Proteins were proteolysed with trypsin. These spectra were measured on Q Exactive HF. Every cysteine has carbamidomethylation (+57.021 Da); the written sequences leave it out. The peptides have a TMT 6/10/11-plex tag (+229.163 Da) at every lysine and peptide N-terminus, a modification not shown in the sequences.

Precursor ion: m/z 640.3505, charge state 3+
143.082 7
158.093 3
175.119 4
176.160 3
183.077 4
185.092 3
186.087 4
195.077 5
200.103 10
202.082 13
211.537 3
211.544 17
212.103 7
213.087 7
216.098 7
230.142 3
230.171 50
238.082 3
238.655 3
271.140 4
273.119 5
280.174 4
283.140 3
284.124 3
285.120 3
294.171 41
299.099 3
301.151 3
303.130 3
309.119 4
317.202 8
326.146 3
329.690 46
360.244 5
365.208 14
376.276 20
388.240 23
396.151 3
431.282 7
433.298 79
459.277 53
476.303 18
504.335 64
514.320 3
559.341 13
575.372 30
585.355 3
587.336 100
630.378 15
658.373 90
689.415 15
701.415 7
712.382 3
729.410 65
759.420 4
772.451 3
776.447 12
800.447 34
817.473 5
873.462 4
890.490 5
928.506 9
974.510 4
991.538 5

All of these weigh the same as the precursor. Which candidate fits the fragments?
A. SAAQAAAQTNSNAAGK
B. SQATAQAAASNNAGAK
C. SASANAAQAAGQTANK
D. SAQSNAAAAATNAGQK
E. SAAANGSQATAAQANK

The answer is A. Matching b and y ions: 16 for A, 6 for B, 3 for C, 4 for D and 5 for E.

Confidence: 99%
Annotation: y1 376.276, y2 433.298, y3 504.335, y4 575.372, y5 689.415, y6 776.447, y7 890.490, y8 991.538, b1 317.202, b2 388.240, b3 459.277, b4 587.336, b5 658.373, b6 729.410, b7 800.447, b8 928.506, y6-17 759.420, y7-17 873.462, y8-17 974.510, b6-17 712.382, a2 360.244, a3 431.282, a4 559.341, a5 630.378, a6 701.415, a7 772.451, internal AA 143.082, internal NA-28 158.093, internal NA 186.087, internal AQ 200.103, internal NS 202.082, internal TN 216.098, internal AAQ 271.140, internal SNA 273.119, internal AQT-18 283.140, internal TNS-18 285.120, internal AQT 301.151, internal TNS 303.130, tag ion 230.171